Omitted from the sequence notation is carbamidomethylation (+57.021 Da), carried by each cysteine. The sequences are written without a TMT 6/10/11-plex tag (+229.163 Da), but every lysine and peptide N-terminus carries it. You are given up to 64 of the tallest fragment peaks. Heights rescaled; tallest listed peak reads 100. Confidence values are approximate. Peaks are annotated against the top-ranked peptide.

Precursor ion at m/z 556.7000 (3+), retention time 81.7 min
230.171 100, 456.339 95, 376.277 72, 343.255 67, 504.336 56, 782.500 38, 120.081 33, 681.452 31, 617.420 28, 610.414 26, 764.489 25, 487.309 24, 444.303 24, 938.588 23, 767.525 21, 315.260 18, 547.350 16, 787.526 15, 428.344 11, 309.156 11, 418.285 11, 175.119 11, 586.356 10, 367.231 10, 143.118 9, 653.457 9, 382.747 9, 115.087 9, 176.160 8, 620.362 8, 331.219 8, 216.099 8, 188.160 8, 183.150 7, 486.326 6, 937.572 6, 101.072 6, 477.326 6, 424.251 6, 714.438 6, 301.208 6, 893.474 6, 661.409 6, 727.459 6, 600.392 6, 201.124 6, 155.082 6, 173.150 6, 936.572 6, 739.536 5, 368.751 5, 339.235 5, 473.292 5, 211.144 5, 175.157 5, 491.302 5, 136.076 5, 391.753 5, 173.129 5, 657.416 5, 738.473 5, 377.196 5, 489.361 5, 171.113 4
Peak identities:
101.07,imm(Q)
143.12,int. GL-CO
155.08,int. PG
171.11,int. GL
173.13,int. TV-CO
183.15,int. IP-CO
201.12,int. TV
211.14,int. IP
230.17,tag ion
315.26,a1
343.26,b1
376.28,y1
428.34,a2
456.34,b2
486.33,y2-H2O
487.31,y2-NH3
504.34,y2
600.39,y3-NH3
610.41,b4
617.42,y3
653.46,a5
681.45,b5
764.49,b6-H2O
782.50,b6
787.53,y5
938.59,b8
Best match: LIPGATVGLLQK
Reliability: almost certain, 99%
Modifications: only the fixed ones | Formula: C72[13C]8H140N16[15N]2O19 | Intensity explained: 68% | Cleavages seen: 10 of 11 | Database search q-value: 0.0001 | Protein match: Integrin beta-6 (Itgb6, Q9Z0T9) | Residues: 344-355 | Organism: Mus musculus | Neutral mass: 1667.078 Da

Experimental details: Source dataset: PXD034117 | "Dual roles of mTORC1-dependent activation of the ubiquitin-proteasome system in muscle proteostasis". The biological material was derived from Mus musculus. Protein digestion was performed with trypsin. Instrument = Q Exactive HF.